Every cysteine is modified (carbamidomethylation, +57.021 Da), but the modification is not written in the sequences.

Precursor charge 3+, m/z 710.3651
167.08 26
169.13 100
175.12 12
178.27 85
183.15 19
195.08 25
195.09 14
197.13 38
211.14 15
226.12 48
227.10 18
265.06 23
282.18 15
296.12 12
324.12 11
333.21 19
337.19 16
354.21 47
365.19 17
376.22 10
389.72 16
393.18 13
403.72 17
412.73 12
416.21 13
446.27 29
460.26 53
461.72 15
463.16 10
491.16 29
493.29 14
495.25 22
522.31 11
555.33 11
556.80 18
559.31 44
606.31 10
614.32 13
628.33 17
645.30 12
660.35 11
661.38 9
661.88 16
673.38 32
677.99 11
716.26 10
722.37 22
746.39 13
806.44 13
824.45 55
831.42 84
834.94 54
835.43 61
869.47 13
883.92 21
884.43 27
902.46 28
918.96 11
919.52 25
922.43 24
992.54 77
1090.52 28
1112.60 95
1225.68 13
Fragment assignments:
376.22	y3 +TQK
606.31	y5 +TE
831.42	y7 +PQ
416.21	y7^2
902.46	y8 +A
1112.60	y10 +PL
556.80	y10^2
1225.68	y11 +L
195.09	b2 +HG
365.19	b4 +AV
493.29	b5 +K
614.32	b11^2
806.44	b8-H3PO4
403.72	b8-H3PO4^2
919.52	b9-H3PO4
460.26	b9-H3PO4^2
918.96	b17-H2O^2
282.18	internal-PLA
What it could be:
- HGAVKS(+79.97)PFLPLAPQTETQK | 0.99
Modifications: phosphorylation on S6; Intensity explained: 27%; Precursor neutral mass: 2128.073 Da

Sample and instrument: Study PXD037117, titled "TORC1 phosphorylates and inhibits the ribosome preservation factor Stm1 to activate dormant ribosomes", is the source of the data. The study's record names Saccharomyces cerevisiae and Homo sapiens. Sample details: extract: phosphopeptides (Fe(III)-IMAC enrichment). Spectrometer: Orbitrap Fusion Lumos.